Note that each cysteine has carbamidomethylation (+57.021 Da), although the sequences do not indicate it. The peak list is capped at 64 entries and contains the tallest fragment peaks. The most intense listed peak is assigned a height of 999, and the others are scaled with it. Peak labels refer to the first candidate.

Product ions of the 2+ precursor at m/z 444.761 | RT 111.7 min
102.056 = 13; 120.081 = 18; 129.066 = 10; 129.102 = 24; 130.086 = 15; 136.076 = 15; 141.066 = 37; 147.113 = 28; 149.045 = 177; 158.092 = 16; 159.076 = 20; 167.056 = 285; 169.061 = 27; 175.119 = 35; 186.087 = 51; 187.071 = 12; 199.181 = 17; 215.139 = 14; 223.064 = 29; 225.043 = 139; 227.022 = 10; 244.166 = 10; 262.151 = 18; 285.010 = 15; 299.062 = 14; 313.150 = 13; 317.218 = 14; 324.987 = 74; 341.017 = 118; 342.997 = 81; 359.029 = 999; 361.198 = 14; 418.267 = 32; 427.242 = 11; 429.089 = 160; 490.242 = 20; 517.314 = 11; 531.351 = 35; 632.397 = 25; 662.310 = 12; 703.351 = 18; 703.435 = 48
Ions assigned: y1 +K 147.113, y3 +GL 317.218, y4 +T 418.267, y5 +I 531.351, y6 +T 632.397, y7 +A 703.435, b2 +AN 186.087, y1-18 129.102, y1-17 130.086, b2-17 169.061, a2 158.092
Top hit: ANATITGLK
P(correct): 0.90
Mods: none
Elemental formula: C38H69N11O13
Calculated monoisotopic mass: 887.5076 Da
Protein match: non-specific serine/threonine protein kinase (bma-unc-22, A0A0K0JSP5)
Taxon: Brugia malayi
Measured neutral mass: 887.507 Da

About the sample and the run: The sample was obtained from Brugia malayi. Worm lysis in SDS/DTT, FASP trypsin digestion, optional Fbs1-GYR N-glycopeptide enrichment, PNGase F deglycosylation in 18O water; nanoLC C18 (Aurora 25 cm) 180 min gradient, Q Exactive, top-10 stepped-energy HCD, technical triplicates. Conditions of this sample: material: whole worms; time: adult male; treatment: PNGase F deglycosylation in 18O water; extract: total tryptic peptides (no enrichment). Digestion of the proteins employed trypsin. Instrument of acquisition: Q Exactive.